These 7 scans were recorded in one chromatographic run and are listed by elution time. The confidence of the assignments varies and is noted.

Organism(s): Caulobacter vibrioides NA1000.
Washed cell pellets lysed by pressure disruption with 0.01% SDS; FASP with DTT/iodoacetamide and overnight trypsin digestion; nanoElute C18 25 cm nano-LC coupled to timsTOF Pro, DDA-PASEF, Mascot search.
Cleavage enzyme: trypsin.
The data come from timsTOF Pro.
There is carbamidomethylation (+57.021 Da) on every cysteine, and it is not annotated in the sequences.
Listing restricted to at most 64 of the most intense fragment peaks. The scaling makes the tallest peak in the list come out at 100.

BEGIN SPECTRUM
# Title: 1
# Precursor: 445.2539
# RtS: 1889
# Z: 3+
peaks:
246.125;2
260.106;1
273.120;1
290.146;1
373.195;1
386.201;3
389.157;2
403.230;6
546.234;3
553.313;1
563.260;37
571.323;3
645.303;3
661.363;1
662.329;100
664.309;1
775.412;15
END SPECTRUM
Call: no peptide assigned
Measured neutral mass: 1332.740 Da

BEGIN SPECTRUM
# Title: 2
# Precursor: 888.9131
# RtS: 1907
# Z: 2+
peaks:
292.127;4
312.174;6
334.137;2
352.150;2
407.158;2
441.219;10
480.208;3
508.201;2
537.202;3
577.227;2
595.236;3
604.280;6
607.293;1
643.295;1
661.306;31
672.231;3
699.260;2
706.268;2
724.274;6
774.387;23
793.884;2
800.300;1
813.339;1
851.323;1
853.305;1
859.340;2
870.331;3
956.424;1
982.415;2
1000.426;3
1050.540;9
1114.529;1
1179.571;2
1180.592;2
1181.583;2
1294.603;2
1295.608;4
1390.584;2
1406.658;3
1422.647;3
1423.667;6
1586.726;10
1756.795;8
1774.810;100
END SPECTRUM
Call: no confident match
Measured neutral mass: 1775.812 Da
Some peaks fit a peptide that may have been co-isolated: STYQDEYILGYEHR, charge 2, m/z 887.41; its peaks: b3 352.15, y3 441.22, b4 480.21, b5 595.24, y4 604.28, y5 661.31, b6 724.27, y6 774.39, b8 1000.43, y8 1050.54, y10 1294.60

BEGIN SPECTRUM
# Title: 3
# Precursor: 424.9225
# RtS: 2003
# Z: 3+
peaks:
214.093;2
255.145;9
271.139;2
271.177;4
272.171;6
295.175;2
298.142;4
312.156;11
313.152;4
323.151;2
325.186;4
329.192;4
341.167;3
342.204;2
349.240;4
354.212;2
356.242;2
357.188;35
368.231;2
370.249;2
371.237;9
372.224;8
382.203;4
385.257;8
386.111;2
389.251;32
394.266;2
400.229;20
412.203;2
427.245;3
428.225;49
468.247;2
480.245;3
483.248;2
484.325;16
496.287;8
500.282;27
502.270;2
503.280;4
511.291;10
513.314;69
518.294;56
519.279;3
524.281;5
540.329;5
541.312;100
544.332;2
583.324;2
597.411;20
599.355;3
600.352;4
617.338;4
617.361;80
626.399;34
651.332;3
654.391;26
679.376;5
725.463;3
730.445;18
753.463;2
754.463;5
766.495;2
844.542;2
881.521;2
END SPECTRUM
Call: no reliable match
Measured neutral mass: 1271.746 Da
Some peaks fit a peptide that may have been co-isolated: RAEALIVETLR, charge 3, m/z 424.25; its peaks: b3 357.19, y3 389.25, b4 428.23, y4 518.29, b5 541.31, y5 617.36, b6 654.39, y6 730.45, b7 753.46

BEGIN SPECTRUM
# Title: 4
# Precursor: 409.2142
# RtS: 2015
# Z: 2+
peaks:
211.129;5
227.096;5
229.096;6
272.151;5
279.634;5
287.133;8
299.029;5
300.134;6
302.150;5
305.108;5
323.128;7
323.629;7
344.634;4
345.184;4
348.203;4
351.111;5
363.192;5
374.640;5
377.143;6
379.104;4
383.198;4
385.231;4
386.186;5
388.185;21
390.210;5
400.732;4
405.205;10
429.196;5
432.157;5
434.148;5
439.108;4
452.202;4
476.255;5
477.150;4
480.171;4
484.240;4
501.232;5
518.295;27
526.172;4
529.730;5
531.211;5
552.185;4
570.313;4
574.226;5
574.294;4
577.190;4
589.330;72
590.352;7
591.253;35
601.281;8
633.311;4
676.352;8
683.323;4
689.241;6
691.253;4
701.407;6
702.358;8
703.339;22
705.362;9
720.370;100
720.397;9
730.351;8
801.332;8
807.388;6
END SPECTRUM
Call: no confident match
Measured neutral mass: 816.414 Da

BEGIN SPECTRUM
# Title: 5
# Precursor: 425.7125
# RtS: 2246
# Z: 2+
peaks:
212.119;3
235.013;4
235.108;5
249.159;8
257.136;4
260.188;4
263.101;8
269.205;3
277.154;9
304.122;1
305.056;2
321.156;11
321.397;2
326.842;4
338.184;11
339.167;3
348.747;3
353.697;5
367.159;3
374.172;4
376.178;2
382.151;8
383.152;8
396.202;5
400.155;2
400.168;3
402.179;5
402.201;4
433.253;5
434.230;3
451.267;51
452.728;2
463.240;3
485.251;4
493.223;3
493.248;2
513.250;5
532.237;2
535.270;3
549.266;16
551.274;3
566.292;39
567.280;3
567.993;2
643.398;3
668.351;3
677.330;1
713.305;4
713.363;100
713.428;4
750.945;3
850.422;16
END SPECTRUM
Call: unidentified
Measured neutral mass: 849.410 Da

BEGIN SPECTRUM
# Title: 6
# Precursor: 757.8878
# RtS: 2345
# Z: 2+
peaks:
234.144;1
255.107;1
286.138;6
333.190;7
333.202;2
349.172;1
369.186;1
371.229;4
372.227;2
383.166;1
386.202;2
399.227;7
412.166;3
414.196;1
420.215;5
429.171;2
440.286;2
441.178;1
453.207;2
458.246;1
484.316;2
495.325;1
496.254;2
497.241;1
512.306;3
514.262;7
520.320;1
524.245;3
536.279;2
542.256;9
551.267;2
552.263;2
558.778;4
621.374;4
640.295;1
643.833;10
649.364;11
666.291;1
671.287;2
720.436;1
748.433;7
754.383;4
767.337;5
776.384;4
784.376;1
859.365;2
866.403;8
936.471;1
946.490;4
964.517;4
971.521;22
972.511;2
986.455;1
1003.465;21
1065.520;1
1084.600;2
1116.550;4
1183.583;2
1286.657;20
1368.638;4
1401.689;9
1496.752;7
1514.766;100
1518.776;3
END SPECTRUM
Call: no confident match
Measured neutral mass: 1513.761 Da

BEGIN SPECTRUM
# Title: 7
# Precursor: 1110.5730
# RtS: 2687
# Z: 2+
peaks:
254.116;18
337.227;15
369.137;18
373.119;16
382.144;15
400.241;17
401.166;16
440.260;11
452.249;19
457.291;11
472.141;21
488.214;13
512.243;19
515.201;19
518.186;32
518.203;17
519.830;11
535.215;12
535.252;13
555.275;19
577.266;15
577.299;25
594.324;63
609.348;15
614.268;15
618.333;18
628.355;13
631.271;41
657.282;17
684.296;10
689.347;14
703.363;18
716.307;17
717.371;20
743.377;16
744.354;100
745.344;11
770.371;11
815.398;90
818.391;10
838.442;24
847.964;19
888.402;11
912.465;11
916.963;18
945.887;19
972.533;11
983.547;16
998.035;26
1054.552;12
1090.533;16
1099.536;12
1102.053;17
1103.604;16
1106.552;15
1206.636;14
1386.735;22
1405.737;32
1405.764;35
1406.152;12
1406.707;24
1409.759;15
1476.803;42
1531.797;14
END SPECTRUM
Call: no peptide assigned
Measured neutral mass: 2219.131 Da